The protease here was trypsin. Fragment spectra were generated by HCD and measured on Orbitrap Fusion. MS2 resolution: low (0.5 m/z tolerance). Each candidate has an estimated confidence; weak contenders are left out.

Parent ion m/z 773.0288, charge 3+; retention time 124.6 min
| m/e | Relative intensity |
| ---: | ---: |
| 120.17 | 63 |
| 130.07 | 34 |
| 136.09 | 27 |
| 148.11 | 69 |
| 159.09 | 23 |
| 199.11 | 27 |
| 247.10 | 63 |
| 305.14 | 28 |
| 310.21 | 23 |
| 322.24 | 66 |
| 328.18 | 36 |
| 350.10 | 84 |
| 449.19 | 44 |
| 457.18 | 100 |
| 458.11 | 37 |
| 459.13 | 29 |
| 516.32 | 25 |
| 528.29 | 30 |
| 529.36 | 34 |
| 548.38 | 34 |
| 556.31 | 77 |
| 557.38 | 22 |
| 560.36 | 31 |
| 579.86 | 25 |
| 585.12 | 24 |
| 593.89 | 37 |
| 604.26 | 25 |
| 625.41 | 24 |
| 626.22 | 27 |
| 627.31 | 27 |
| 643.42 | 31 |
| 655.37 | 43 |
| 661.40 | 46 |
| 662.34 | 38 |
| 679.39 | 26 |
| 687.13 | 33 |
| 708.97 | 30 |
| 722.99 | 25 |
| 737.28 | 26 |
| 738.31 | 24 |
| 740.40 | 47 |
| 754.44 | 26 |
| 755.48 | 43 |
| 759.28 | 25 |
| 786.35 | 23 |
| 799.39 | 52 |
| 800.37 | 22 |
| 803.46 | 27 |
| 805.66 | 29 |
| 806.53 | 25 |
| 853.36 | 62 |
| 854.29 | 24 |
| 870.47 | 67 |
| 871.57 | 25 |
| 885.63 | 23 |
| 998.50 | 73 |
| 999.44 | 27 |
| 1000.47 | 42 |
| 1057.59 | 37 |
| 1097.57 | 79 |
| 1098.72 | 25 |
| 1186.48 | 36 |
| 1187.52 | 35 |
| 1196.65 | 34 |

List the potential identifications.
LHNMEDLFGEVMVPTEEVVE (confident)

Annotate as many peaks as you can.
  148.11 y1+
  247.10 y2+
  604.26 y5+
  625.41 b5+
  740.40 b6+
  853.36 b7+
  1000.47 b8+
  1057.59 b9+
  529.36 b9++
  1186.48 b10+
  593.89 b10++
  643.42 b11++
  708.97 b12++
  120.17 Imm-F
  854.29 b7+ M+1

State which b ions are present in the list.
b5, b6, b7, b8, b9, b10, b11 and b12.

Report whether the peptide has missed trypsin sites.
No missed cleavages.